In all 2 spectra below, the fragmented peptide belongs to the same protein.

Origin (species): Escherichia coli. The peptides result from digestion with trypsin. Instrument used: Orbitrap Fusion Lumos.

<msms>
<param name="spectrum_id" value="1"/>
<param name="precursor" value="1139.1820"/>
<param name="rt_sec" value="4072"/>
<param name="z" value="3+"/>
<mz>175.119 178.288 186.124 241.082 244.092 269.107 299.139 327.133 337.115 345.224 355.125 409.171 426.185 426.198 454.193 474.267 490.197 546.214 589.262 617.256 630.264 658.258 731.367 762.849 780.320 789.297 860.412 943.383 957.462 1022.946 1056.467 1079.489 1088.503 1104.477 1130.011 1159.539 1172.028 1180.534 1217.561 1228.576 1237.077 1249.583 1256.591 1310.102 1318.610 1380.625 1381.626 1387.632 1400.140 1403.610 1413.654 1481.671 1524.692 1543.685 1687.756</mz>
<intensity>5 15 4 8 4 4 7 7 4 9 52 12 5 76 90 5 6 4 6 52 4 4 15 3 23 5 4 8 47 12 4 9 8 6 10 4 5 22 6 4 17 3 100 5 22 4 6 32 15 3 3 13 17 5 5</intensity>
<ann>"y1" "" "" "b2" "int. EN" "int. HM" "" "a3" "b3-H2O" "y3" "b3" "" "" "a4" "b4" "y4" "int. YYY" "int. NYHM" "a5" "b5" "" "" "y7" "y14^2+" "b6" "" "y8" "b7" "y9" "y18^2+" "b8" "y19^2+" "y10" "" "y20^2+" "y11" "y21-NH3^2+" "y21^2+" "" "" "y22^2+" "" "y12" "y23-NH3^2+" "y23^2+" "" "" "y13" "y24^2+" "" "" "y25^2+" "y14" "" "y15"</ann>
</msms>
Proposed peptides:
  (-17.03)-QENVYYYITTLNENYHMPAMPEGAEEGIR (confident, 99%)

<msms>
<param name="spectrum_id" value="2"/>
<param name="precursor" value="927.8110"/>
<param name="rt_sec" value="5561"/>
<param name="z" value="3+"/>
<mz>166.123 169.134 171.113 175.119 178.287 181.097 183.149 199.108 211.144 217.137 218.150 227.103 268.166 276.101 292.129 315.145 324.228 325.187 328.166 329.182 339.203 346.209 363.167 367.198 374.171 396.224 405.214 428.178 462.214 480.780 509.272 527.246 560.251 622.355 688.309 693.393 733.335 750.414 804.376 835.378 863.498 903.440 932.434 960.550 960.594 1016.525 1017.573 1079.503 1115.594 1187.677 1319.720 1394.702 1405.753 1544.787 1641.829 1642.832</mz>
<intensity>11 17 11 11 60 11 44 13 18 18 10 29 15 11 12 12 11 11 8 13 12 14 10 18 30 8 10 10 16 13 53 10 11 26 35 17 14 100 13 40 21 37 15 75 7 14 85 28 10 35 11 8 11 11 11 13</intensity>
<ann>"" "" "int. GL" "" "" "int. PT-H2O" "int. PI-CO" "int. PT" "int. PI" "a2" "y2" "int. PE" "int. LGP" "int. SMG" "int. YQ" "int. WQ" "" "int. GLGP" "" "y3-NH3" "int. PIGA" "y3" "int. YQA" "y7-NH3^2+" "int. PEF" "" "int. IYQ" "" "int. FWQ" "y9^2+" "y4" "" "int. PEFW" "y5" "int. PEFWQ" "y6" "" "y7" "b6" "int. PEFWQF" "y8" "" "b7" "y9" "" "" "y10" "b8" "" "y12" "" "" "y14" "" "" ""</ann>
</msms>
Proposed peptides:
  LMPEFWQFPTVSMGLGPIGAIYQAK (confident, 98%)

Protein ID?
Pyruvate dehydrogenase E1 component (aceE, P0AFG9).

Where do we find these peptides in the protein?
LMPEFWQFPTVSMGLGPIGAIYQAK (183-207), QENVYYYITTLNENYHMPAMPEGAEEGIR (683-711).

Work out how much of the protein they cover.
They account for 54 of the protein's 887 residues (6%).